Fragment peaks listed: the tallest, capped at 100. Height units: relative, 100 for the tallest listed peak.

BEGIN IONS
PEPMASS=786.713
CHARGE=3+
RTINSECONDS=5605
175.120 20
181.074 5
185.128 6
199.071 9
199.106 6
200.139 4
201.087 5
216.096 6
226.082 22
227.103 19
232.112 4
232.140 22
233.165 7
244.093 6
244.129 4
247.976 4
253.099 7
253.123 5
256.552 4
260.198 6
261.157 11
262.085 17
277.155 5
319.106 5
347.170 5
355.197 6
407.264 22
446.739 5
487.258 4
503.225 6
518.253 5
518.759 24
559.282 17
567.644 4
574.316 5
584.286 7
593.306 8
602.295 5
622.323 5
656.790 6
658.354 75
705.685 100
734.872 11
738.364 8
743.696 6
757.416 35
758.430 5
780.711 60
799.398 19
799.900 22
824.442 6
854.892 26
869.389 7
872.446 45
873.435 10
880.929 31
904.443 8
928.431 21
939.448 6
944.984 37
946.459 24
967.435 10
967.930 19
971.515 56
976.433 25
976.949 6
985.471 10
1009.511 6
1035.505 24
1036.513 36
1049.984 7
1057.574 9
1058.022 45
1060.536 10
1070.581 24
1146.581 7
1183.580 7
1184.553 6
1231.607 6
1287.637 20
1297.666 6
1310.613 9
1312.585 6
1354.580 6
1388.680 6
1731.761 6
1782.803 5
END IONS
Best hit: ENPEKYEGGREVSDFVDFIK
Certainty: 90%
Mods: none | Chemical formula: C105H156N26O36 | Share of listed intensity explained: 37% | Order taken from the database: G8-F15, V16-D17, I19-K20
Peak assignments: 216.10 is a2; 226.08 is b2-H2O; 244.09 is b2; 260.20 is y2; 355.20 is PEK internal; 407.26 is y3; 705.69 is y18+++; 734.87 is y13++; 743.70 is y19+++; 780.71 is p-H2O+++; 799.40 is y14++; 799.90 is y14++ isotope; 869.39 is b15++; 880.93 is y15++; 944.98 is y16++; 967.44 is b17-H2O++; 967.93 is b17-NH3++; 976.43 is b17++; 1009.51 is y17++; 1049.98 is b18++; 1058.02 is y18++

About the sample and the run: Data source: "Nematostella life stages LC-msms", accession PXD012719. The sample analysed here came from Nematostella vectensis. Proteolysis was carried out with trypsin. Fragment spectra were generated by HCD and measured on Q Exactive.